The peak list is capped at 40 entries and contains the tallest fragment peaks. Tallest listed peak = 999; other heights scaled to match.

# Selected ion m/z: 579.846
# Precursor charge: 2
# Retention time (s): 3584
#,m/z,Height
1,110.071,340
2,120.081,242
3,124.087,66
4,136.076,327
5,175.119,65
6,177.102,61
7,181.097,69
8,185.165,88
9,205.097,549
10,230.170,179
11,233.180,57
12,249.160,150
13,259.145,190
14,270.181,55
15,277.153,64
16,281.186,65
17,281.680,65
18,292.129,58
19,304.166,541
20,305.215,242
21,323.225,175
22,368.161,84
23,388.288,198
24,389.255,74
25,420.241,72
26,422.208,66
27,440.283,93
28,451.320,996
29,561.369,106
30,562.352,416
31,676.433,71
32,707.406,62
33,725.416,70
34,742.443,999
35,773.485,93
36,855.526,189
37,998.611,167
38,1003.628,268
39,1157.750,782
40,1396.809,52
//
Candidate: FGVIYQK(tmtpro) [90%]
Calculated mass: 1157.6769 Da; Bond coverage: 4 of 6; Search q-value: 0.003
Interpreted peaks: y(1) = 451.320, y(3) = 742.443, y(4) = 855.526, b(2) = 205.097, b(3) = 304.166, y(2)-H2O = 561.369, y(2)-NH3 = 562.352, y(3)-NH3 = 725.416, a(2) = 177.102, int IY-CO = 249.160, int GVI = 270.181, int IY = 277.153, int YQ = 292.129, imm F = 120.081, imm Y = 136.076, intact tag = 305.215

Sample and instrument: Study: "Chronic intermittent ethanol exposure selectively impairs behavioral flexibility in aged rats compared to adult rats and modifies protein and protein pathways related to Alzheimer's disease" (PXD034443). Species: Rattus norvegicus. Experimental condition: material: hippocampus; time: young adult (8 weeks old at start); tmt mix: ethanol gavage and water gavage rats; fraction: 9. Protease for the digest: trypsin. The instrument was Q Exactive HF.